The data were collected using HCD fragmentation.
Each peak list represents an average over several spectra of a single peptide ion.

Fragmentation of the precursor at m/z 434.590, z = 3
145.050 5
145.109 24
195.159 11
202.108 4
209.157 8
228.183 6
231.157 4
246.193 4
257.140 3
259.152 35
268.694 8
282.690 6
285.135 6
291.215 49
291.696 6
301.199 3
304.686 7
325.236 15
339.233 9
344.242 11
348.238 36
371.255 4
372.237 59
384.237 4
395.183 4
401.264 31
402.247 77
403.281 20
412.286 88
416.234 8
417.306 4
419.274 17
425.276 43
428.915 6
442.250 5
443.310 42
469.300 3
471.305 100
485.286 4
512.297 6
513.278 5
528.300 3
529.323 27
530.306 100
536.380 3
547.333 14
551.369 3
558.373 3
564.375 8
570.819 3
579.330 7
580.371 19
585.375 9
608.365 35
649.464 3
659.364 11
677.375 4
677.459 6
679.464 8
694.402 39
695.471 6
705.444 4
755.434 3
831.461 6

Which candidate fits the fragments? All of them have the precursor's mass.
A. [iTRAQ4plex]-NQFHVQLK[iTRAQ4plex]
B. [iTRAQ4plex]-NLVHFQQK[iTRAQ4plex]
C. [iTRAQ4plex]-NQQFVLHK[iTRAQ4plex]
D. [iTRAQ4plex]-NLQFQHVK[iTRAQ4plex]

Answer B: [iTRAQ4plex]-NLVHFQQK[iTRAQ4plex].

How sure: 99%
Assignments:
145.109 tag ion
231.157 a1+
257.140 int HF-CO
259.152 b1+
285.135 int HF
291.215 y1+
304.686 b4++
344.242 a2+
372.237 b2+
401.264 y2-H2O+
402.247 y2-NH3+
416.234 y5++
419.274 y2+
428.915 prec-NH3+++
442.250 b6++
443.310 a3+
471.305 b3+
529.323 y3-H2O+
530.306 y3-NH3+
547.333 y3+
580.371 a4+
608.365 b4+
677.375 y4-NH3+
694.402 y4+
755.434 b5+
831.461 y5+